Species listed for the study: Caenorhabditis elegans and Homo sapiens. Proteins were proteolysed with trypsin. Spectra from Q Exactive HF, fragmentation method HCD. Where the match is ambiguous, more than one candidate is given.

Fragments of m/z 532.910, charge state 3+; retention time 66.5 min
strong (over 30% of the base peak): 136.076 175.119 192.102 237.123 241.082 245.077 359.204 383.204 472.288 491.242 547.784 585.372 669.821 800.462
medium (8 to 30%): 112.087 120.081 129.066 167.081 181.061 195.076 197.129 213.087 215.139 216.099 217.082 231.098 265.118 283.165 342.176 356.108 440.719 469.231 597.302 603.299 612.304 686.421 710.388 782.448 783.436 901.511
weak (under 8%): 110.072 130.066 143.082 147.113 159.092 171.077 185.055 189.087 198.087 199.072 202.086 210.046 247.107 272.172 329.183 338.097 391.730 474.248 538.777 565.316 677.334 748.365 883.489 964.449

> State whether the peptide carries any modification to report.
Nope.

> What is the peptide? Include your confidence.
1) EEDELTDAESFRR - 0.99

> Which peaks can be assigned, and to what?
112.09 -> imm R-NH3 | 120.08 -> imm F | 175.12 -> y1 | 231.10 -> a2 | 241.08 -> b2-H2O | 283.17 -> y4^2 | 356.11 -> b3-H2O | 383.20 -> y6^2 | 440.72 -> y7^2 | 491.24 -> y8^2 | 538.78 -> y9-H2O^2 | 547.78 -> y9^2 | 565.32 -> y4 | 603.30 -> y10-H2O^2 | 612.30 -> y10^2 | 669.82 -> y11^2 | 677.33 -> y5-NH3 | 964.45 -> y8-NH3
Further peaks fit a co-eluting peptide: YTNTLLPSR [z=2] - 265.12 -> b2 | 359.20 -> y3 | 472.29 -> y4 | 585.37 -> y5 | 686.42 -> y6 | 800.46 -> y7 | 901.51 -> y8